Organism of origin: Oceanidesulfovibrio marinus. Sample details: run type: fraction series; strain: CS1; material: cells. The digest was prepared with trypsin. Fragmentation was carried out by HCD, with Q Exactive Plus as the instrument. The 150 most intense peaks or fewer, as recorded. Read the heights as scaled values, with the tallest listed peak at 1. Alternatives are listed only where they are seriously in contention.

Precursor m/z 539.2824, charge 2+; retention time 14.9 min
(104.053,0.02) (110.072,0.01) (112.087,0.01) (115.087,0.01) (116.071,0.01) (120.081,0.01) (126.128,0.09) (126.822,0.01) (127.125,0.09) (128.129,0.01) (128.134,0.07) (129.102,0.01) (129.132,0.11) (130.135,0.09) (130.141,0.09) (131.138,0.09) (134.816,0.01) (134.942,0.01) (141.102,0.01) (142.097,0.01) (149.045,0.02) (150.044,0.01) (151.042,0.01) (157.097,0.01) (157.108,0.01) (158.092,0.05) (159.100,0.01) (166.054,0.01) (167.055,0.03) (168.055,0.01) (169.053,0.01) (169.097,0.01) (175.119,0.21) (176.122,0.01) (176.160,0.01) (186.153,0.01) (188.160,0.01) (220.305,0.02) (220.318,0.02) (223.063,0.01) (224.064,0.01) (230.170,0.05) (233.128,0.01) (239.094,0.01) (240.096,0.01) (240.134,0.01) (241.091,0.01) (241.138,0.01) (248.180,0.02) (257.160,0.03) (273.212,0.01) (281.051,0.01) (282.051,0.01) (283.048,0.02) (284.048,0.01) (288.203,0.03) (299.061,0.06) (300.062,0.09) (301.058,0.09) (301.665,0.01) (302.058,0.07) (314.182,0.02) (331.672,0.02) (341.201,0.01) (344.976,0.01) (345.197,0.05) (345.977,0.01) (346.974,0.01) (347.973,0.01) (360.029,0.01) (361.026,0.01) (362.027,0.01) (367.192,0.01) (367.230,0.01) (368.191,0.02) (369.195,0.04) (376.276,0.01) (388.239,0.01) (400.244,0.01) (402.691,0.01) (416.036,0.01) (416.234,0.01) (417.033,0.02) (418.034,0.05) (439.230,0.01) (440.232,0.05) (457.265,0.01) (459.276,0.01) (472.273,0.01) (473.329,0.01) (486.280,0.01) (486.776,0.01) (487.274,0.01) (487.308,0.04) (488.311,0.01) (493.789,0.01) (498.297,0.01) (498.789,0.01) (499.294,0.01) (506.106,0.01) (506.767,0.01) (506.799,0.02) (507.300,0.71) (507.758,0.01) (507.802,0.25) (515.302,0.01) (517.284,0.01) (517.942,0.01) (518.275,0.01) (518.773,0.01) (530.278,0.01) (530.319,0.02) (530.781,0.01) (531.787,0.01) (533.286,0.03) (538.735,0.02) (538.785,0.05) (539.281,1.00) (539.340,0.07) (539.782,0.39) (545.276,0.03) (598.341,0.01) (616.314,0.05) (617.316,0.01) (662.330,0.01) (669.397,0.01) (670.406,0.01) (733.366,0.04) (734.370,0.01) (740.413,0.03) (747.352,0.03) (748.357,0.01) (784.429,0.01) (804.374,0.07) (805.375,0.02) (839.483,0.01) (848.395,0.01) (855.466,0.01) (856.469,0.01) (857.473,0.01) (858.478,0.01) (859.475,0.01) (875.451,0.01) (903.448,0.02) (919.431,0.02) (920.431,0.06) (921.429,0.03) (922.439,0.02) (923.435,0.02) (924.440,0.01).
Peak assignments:
- y(1), 175.119
- y(5), 533.286
- y(6), 662.330
- y(6)^2, 331.672
- y(7), 733.366
- b(1), 345.197
- b(2), 416.234
- b(3), 545.276
- b(4), 616.314
- b(5), 747.352
- b(6), 804.374
- b(7), 903.448
- y(1)-18, 157.108
- y(1)-17, 158.092
- y(2)-17, 257.160
- y(3)-17, 314.182
- a(2), 388.239
- a(3), 517.284
- a(7), 875.451
- precursor-18^2, 530.278
- precursor^2, 539.281
- imm M, 104.053
- imm R-17, 112.087
- tag ion, 230.170
- tag reporter, 126.128
- tag reporter, 127.125
- tag reporter, 128.129
- tag reporter, 128.134
- tag reporter, 129.132
- tag reporter, 130.135
- tag reporter, 130.141
- tag reporter, 131.138
- y(1) iso1, 176.122
- precursor-18^2 iso1, 530.781
- precursor^2 iso1, 539.782
- b(4) iso1, 617.316
- y(7) iso1, 734.370
- b(5) iso1, 748.357
- b(6) iso1, 805.375
Peptide call: (tmt)-DAEAMGVR
Confidence: very strong, 99%
Monoisotopic mass: 1076.5487 Da; Precursor mass error: +1.4 ppm; Bonds covered: 7 of 7; Precursor neutral mass: 1076.550 Da